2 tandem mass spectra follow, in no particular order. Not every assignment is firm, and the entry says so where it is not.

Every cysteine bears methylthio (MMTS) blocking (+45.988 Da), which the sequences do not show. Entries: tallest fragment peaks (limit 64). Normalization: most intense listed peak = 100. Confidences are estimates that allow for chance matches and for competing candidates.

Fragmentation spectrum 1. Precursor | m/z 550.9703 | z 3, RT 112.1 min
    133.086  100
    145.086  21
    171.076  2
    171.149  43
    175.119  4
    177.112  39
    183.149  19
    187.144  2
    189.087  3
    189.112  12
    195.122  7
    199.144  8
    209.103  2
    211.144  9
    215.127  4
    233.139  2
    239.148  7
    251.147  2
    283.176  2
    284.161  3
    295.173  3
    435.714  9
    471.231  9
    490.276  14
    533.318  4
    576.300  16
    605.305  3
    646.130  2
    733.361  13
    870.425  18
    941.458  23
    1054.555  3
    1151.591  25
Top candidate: none found

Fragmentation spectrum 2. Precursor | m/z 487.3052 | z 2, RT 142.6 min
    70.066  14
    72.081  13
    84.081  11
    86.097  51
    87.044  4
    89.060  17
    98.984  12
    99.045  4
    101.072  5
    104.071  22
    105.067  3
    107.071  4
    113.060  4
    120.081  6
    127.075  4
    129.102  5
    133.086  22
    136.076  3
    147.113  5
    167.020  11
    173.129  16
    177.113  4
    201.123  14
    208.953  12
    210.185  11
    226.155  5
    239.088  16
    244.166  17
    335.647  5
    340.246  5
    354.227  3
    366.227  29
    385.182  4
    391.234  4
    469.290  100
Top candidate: not identified

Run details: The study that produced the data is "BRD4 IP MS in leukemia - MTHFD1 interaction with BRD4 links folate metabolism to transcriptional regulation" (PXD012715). The sample is from Homo sapiens. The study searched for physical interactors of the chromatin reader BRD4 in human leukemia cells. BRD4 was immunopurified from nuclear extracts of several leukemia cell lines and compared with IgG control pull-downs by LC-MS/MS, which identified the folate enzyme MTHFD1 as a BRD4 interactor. Sample conditions: material: nuclear extract of leukemia cells; treatment: anti-BRD4 pull-down; extract: BRD4 immunopurification, on-bead digest. Peptides were produced with trypsin as the protease. Spectra were acquired by HCD fragmentation; the instrument was Q Exactive.